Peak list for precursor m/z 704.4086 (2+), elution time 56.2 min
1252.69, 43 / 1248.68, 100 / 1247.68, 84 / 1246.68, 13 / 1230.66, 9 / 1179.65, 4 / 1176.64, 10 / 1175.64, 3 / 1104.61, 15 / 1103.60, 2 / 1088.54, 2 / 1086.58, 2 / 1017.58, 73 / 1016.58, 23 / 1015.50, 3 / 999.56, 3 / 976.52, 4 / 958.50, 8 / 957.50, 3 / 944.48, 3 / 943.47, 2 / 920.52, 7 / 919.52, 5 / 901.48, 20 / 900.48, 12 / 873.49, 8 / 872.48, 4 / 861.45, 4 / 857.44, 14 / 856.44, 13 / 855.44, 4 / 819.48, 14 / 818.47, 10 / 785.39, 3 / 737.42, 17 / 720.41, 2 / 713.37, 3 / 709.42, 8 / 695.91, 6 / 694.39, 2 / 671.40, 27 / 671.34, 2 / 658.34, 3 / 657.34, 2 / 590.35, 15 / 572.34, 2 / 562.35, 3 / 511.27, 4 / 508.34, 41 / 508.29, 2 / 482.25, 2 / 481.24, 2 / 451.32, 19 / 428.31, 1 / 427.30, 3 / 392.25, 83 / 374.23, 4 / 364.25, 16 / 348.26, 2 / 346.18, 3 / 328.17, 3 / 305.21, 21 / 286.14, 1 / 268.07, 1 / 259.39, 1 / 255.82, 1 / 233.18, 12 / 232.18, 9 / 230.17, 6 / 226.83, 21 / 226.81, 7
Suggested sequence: [+304.2071]-SPTFYGK[+304.2071] (confident, 99%)
Modifications: a TMTpro tag on the N-terminus and a TMTpro tag on K7; Chemical formula: C54[13C]14H104N10[15N]4O17; Calculated mass: 1406.8055 Da; Precursor mass error: -2.0 ppm; Intensity explained: 36%; Bonds covered: 6 of 6; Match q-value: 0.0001; Precursor neutral mass: 1406.803 Da; Order taken from the database: none
Identified fragments:
| m/z | ion |
|---|---|
| 392.25 | b1 |
| 508.34 | y2 |
| 671.40 | y3 |
| 1016.58 | y6 |
| 305.21 | cleaved tag |
| 451.32 | y1 |
| 737.42 | b4 |
| 364.25 | a1 |
| 590.35 | b3 |
| 900.48 | b5 |
| 818.47 | y4 |
| 709.42 | a4 |
| 919.52 | y5 |
| 872.48 | a5 |
| 957.50 | b6 |
| 562.35 | a3 |
| 328.17 | int PTF-H2O |
| 346.18 | int PTF |
| 572.34 | b3-H2O |

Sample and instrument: The enzyme used for digestion was trypsin. Measured on Orbitrap Fusion Lumos.